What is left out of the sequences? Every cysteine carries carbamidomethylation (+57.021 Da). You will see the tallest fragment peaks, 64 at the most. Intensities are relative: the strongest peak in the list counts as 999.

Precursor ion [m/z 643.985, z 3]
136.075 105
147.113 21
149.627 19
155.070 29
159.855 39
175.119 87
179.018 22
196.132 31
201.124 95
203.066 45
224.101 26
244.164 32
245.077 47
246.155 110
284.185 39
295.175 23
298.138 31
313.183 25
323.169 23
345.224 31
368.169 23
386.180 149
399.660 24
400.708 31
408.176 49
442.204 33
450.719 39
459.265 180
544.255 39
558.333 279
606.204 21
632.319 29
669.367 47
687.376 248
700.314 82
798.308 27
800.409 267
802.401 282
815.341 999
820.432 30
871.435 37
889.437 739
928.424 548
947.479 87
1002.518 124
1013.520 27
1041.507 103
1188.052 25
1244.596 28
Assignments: y1 +R at 175.12; y2 +A at 246.16; y3 +V at 345.22; y4 +N at 459.27; y5 +V at 558.33; y6 +E at 687.38; y7 +D at 802.40; y8 +S at 889.44; y9 +L at 1002.52; b5 at 700.31; b6 +D at 815.34; b6(2+) at 408.18; b7 +I at 928.42; b8 +L at 1041.51; y6-H2O at 669.37; b3-NH3 at 368.17; b6-NH3 at 798.31; b6-NH3(2+) at 399.66; a8 at 1013.52; int. LS at 201.12; int. SD at 203.07; int. ED at 245.08; int. VNV at 313.18
Shortlist:
1. NNRWEDILSDEVNVAR (confidence 99%)
Mods: none; Molecular formula: C81H128N26O29; Backbone bonds with an ion: 11 of 15; Protein match: Cartilage acidic protein 1 (CRTAC1, Q9NQ79); Residues: 154-169; Residues whose order the peaks leave open: N1-E5

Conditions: Sample organism: Homo sapiens. Recorded for this sample: material: cerebrospinal fluid. The digest was prepared with trypsin. Instrument of acquisition: Q Exactive. Note that fragments of known charge are reported as if singly charged.